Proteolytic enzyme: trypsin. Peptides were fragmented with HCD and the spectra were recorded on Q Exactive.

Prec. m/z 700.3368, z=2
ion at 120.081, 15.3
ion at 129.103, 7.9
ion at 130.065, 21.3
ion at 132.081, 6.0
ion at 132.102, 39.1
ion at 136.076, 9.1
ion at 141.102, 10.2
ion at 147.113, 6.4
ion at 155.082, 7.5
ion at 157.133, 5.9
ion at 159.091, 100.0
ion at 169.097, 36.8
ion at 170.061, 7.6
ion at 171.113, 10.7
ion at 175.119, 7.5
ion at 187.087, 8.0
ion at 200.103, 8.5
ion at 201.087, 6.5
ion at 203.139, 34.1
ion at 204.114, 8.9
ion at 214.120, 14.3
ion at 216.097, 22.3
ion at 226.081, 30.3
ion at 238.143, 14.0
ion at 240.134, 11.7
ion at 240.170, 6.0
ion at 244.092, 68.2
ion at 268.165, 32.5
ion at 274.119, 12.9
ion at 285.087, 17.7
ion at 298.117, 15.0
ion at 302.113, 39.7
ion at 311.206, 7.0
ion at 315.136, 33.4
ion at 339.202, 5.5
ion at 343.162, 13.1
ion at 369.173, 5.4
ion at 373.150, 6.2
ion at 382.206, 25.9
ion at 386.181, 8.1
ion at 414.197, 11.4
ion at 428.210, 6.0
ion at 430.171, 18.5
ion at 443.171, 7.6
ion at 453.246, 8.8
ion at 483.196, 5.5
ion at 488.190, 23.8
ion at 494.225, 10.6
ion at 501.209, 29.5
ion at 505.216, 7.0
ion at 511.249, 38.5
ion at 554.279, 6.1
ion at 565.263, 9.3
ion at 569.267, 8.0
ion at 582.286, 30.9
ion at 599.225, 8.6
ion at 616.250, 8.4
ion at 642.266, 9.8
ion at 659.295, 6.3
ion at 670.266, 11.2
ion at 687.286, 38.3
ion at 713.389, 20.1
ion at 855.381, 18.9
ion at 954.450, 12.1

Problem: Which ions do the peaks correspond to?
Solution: y1 at 132.102 | y2 at 203.139 | y7 at 713.389 | b2 at 302.113 | b3 at 488.190 | b4 at 616.250 | b5 at 687.286 | b7 at 855.381 | b8 at 954.450 | y4-H2O at 428.210 | b4-NH3 at 599.225 | b5-NH3 at 670.266 | a2 at 274.119 | a5 at 659.295 | APA internal at 240.134 | PAV internal at 268.165 | APAV internal at 339.202 | VNE internal at 343.162 | PAVN internal at 382.206 | WQA internal at 386.181 | AVNE internal at 414.197 | DWQ internal at 430.171 | DWQA internal at 501.209 | PAVNE internal at 511.249 | PAVNEA internal at 582.286 | immonium W at 159.091

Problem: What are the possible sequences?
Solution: WDWQAPAVNEAL, probability 0.99

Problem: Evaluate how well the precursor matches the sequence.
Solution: The m/z calculates to 700.3357, so the error is +1.6 ppm.

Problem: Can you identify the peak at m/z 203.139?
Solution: m/z 203.139 is due to y2, that is, the last 2 residues (AL), charge 1+.

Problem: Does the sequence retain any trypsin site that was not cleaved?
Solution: There are none.